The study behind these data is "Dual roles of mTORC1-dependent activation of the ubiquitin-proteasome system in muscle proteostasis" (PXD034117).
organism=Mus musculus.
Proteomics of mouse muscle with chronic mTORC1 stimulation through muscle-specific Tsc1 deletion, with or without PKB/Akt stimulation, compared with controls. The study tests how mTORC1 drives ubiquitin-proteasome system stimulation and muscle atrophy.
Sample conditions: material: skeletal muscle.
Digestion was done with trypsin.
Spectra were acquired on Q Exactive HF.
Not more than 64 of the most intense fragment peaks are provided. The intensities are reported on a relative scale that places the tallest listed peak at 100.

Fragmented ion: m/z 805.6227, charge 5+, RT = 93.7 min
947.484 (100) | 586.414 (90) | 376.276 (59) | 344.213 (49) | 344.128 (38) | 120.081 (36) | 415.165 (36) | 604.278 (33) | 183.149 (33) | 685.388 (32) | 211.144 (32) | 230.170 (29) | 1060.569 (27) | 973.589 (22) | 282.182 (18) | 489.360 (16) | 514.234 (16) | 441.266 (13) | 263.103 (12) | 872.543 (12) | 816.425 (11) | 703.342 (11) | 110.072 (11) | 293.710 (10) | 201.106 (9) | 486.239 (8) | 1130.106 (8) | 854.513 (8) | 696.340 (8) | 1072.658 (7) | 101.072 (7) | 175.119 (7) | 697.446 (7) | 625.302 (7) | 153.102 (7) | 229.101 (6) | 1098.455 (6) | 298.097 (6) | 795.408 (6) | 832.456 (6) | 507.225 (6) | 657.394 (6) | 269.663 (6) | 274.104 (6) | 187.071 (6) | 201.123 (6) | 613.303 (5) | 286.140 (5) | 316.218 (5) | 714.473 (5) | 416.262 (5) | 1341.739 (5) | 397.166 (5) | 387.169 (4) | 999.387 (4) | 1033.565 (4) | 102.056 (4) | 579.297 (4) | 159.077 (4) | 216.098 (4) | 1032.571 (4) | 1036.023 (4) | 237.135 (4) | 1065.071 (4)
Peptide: (tmt)-NPPFFDIPLAPMDAVVGESADLEC(cam)HVTGTQPIK(tmt)
Reliability: 90%
Modified residues: a TMT 6/10/11-plex tag on the N-terminus, carbamidomethylation on C24 and a TMT 6/10/11-plex tag on K33; Elemental formula: C175[13C]8H285N41[15N]2O54S2; Calculated monoisotopic mass: 4023.0528 Da; Mass error: +6.0 ppm; Matched intensity: 88%; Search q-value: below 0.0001; Protein match: Titin (Ttn, A2ASS6); Species: Mus musculus; Stretches of unproven order: P3-F4, P8-A10, P11-V16, G17-H25, G28-T29
Peak labels: Q immonium (101.072); E immonium (102.056); H immonium (110.072); F immonium (120.081); int(SA) (159.077); int(IP-CO) (183.149); int(DA) (187.071); int(PM-CO) (201.106); int(VT) (201.123); int(IP) (211.144); int(PM) (229.101); whole tag (230.170); int(HV) (237.135); int(FD) (263.103); int(GES) (274.104); int(PLA) (282.182); int(DAV) (286.140); y3^2+ (293.710); int(C(cam)H) (298.097); a1 (316.218); int(PMD) (344.128); b1 (344.213); y1 (376.276); int(C(cam)HV) (397.166); int(APMD) (415.165); b2 (441.266); y2 (489.360); int(PFFD) (507.225); int(PMDAV) (514.234); y3 (586.414); int(PPFFD) (604.278); int(PMDAVV) (613.303); int(PLAPMD) (625.302); a4 (657.394); b4 (685.388); y4-NH3 (697.446); y4 (714.473); b5 (832.456); y6 (872.543); b6 (947.484); y7 (973.589); a7 (1032.571); y17^2+ (1036.023); b7 (1060.569); y8 (1072.658); b10 (1341.739)